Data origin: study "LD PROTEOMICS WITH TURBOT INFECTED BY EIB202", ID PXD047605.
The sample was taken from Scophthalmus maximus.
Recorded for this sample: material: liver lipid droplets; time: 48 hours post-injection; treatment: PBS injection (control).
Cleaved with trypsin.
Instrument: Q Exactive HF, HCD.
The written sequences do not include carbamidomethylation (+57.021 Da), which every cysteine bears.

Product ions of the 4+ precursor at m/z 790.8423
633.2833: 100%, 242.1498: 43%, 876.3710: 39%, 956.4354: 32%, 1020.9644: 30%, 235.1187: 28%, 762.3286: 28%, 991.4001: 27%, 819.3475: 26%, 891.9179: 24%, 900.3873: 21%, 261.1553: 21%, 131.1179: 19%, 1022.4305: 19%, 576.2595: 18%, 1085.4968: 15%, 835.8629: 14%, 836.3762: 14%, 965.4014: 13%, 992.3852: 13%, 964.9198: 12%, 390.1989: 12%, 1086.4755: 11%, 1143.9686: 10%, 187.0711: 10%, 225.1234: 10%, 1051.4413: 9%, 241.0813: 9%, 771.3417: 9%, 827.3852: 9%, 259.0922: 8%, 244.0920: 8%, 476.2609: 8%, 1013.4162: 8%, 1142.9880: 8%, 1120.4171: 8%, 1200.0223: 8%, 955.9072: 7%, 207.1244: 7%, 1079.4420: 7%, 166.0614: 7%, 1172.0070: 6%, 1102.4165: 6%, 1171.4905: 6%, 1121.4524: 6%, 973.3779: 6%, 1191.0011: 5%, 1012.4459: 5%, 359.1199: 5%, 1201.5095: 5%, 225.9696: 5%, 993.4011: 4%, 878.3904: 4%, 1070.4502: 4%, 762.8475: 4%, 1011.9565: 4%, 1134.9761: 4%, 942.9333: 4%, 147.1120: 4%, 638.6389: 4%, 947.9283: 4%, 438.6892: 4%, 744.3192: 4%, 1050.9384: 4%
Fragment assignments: y1 (147.1120) | internal GE (187.0711) | internal PH-CO (207.1244) | b2-NH3 (225.1234) | internal PH (235.1187) | internal EE-H2O (241.0813) | b2 (242.1498) | internal GGE (244.0920) | internal EE (259.0922) | y3 (261.1553) | internal EDGG (359.1199) | y4 (390.1989) | y10 2+ (438.6892) | b4 (476.2609) | y6 (576.2595) | y7 (633.2833) | y8-H2O (744.3192) | y8 (762.3286) | y9 (819.3475) | b14 2+ (827.3852) | y10 (876.3710) | b15 2+ (891.9179) | b16-NH3 2+ (947.9283) | b16 2+ (956.4354) | y11-H2O (973.3779) | y11 (991.4001) | b17-H2O 2+ (1011.9565) | b17-NH3 2+ (1012.4459) | b17 2+ (1020.9644) | b18 2+ (1085.4968) | y12-H2O (1102.4165) | y12 (1120.4171) | b19 2+ (1142.9880) | b20 2+ (1171.4905) | b21-H2O 2+ (1191.0011) | b21 2+ (1200.0223)
Candidate: LQPHPGLEKHEEEEEEEEDGGEGGEEGGK
Probability: 99%
Other possibilities: -
Precursor error: +0.4 ppm
Explained intensity: 70%
From protein: Malectin domain-containing protein (mlec, A0A8D3B9F2)
Residues: 214-242
Protein's organism: Scophthalmus maximus
Observed mass: 3159.340 Da